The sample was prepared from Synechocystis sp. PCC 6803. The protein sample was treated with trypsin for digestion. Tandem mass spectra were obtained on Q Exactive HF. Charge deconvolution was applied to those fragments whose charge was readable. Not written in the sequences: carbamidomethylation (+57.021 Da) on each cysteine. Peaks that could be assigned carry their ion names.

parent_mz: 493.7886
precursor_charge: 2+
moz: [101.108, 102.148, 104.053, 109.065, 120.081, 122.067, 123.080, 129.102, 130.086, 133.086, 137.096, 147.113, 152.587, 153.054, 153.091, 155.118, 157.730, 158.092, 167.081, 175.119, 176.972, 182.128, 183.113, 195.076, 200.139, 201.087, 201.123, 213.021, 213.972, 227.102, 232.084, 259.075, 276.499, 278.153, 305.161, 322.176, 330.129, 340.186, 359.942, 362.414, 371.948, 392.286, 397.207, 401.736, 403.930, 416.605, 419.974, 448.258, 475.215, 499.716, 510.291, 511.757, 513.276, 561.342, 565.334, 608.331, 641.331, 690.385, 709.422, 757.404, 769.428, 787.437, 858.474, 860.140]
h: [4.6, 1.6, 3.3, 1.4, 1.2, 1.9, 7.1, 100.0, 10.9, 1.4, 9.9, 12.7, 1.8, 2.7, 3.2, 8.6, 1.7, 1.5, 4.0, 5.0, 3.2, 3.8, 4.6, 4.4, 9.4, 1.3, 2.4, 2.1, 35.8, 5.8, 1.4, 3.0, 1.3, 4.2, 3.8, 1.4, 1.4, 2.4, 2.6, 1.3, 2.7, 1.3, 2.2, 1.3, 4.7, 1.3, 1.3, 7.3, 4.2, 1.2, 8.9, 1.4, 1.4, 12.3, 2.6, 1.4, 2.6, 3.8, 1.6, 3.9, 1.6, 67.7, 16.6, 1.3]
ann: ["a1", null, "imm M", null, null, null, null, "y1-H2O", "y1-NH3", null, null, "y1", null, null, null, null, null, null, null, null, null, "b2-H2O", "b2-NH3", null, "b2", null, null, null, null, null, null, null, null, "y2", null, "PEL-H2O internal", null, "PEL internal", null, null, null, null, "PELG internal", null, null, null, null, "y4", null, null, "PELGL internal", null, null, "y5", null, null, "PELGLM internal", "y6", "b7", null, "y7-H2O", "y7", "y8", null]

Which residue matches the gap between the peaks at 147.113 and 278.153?
The step is 131.040; methionine (M) has residue mass 131.040 and matches it.

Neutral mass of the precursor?
Using (m/z − 1.00728) × 2, the mass is 985.563 Da.

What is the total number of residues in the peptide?
9 amino acid residues.

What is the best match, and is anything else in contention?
{"KAPELGLMK": "99%"}

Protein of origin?
Glucose-1-phosphate adenylyltransferase (glgC, P52415), residues 167 to 175.